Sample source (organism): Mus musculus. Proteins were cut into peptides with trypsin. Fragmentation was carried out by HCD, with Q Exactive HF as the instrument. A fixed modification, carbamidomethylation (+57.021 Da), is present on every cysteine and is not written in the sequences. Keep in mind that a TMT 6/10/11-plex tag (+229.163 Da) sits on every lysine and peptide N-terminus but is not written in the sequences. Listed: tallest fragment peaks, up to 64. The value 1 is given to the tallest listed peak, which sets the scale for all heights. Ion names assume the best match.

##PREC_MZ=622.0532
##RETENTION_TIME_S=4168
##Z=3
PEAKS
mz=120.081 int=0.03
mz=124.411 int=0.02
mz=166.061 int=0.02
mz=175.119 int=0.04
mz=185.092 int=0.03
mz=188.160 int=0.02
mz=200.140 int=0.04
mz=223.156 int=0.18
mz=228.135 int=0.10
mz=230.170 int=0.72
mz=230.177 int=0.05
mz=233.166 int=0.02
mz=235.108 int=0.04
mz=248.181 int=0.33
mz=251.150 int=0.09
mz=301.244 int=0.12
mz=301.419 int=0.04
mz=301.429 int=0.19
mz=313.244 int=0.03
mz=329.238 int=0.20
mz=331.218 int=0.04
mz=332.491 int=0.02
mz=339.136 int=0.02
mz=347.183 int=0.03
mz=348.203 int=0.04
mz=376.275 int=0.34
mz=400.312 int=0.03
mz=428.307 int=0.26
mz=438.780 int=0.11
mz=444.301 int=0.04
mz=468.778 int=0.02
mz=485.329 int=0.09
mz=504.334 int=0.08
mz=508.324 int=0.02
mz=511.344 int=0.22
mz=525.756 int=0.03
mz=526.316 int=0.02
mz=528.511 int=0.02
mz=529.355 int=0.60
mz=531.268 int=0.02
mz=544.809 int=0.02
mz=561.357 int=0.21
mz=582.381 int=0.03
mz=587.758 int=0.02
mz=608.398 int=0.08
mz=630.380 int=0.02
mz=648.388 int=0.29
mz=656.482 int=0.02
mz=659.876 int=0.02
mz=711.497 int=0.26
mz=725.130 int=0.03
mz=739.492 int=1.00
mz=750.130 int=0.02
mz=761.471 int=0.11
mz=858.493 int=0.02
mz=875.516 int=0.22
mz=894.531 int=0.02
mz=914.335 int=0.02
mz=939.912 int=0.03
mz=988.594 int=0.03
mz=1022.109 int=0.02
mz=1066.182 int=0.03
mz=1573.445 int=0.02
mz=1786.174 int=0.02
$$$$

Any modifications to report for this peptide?
None.

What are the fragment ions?
| m/z | ion |
|---|---|
| 376.275 | y1+ |
| 504.334 | y2+ |
| 561.357 | y3+ |
| 648.388 | y4+ |
| 761.471 | y5+ |
| 875.516 | y6+ |
| 988.594 | y7+ |
| 329.238 | b1+ |
| 428.307 | b2+ |
| 529.355 | b3+ |
| 739.492 | b5+ |
| 438.780 | b6++ |
| 630.380 | y4-H2O+ |
| 858.493 | y6-NH3+ |
| 511.344 | b3-H2O+ |
| 608.398 | b4-H2O+ |
| 301.244 | a1+ |
| 400.312 | a2+ |
| 711.497 | a5+ |
| 200.140 | internal IN-CO |
| 223.156 | internal LH-CO |
| 228.135 | internal IN |
| 251.150 | internal LH |
| 348.203 | internal PLH |
| 230.170 | cleaved tag |

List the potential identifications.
{"VVTPLHINLSGQK": "near certain"}

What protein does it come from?
Disks large homolog 5 (Dlg5, E9Q9R9), residues 716 to 728.

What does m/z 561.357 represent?
The ion y3+ gives the peak at m/z 561.357; it corresponds to the last 3 residues (GQK), charge 1+.

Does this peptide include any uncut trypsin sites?
The peptide contains none.

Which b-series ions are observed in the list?
b1, b2, b3, b5 and b6.